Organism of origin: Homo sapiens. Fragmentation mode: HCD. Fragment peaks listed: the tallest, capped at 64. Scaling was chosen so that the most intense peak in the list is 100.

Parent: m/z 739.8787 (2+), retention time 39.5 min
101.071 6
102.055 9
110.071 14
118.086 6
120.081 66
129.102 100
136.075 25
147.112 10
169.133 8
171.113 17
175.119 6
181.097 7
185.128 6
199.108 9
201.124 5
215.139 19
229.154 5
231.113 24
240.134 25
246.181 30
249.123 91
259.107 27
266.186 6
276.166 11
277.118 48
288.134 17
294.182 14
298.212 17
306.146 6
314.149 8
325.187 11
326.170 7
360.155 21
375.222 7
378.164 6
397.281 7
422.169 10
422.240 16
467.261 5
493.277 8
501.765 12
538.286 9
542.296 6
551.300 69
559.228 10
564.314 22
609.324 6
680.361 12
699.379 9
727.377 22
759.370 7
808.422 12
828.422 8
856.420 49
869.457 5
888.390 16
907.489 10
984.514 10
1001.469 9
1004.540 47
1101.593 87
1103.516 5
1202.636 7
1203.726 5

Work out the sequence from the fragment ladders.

Precursor m/z = 739.8787, charge = 2+, neutral mass = 1477.743 Da.

Starting from water plus a proton (19.018), the y series reads from the C-terminus:
y1 118.086: +99.068 = V
y2 246.181: +128.095 = K
y3 375.222: +129.041 = maybe E
y4 538.286: +163.064 = Y
y5 609.324: +71.038 = A
y6 680.361: +71.037 = A
y7 808.422: +128.061 = Q
y8 907.489: +99.067 = V
y9 1004.540: +97.051 = P
y10 1101.593: +97.053 = P
y11 1202.636: +101.043 = T
Remaining mass between the last y ion and MH+: 276.11 = a mass that would fit E + F

b ladder, starting at 1.007 for a proton, read from the N-terminus:
b2 277.118: +276.111 = a mass that would fit E + F
b3 378.164: +101.046 = T

Reading, N- to C-terminus: [276.111 Da]TPPVQAAY[129.041 Da]KV (unresolved stretches are given as masses).

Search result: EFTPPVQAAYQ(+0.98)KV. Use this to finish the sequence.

276.111: EF, 276.111 by calculation
129.041: Q(+0.98), 129.043 by calculation
The peptide's calculated mass is 1477.745 Da.

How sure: 0.99
Fragment ions:
ion	m/z
imm(Q)	101.071
a1	102.055
y1	118.086
imm(F)	120.081
imm(Y)	136.075
int TP-CO	171.113
int TP-H2O	181.097
int TP	199.108
y2-NH3	229.154
y2	246.181
a2	249.123
b2-H2O	259.107
b2	277.118
int PPV	294.182
int AAY	306.146
int PVQ	325.187
b3-H2O	360.155
y3	375.222
b3	378.164
int PPVQ	422.240
int PVQAA	467.261
int PPVQA	493.277
y4	538.286
y10++	551.300
int PPVQAA	564.314
y5	609.324
y6	680.361
y7	808.422
y8	907.489
y9	1004.540
y10	1101.593
y11	1202.636